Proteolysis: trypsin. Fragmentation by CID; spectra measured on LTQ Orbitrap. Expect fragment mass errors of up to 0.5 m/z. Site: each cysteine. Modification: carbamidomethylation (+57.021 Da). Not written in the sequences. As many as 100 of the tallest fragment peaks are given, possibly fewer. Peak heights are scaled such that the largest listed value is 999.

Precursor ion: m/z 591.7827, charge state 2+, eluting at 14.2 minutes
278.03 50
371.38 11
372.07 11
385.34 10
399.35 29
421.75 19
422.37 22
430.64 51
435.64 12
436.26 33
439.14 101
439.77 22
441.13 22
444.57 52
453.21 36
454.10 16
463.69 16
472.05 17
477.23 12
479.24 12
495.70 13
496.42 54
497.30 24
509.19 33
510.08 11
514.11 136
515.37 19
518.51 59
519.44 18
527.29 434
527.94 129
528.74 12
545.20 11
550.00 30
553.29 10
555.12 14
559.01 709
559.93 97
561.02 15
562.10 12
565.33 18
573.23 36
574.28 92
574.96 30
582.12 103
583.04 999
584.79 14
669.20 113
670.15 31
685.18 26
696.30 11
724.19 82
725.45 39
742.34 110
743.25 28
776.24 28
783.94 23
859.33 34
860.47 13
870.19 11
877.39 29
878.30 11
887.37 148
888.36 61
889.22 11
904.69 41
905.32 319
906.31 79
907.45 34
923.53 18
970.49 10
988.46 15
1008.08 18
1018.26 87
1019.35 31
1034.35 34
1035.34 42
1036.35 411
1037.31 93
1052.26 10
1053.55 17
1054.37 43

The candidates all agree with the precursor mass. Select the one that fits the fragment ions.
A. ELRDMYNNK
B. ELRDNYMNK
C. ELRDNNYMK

Candidate C: ELRDNNYMK. b and y ions with a match: 8 for A, 10 for B and 15 for C.

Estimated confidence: 99%
Fragment annotation: 583.04 -> precursor-H2O^2; 527.29 -> y8^2; 1036.35 -> b8; 905.32 -> b7; 887.37 -> b7-H2O; 514.11 -> b4; 669.20 -> y5; 742.34 -> b6; 1037.31 -> b8+i; 1018.26 -> b8-H2O; 724.19 -> b6-H2O; 906.31 -> b7+i; 278.03 -> y2; 1035.34 -> y8-H2O; 670.15 -> y5+i; 877.39 -> a7; 743.25 -> b6+i; 441.13 -> y3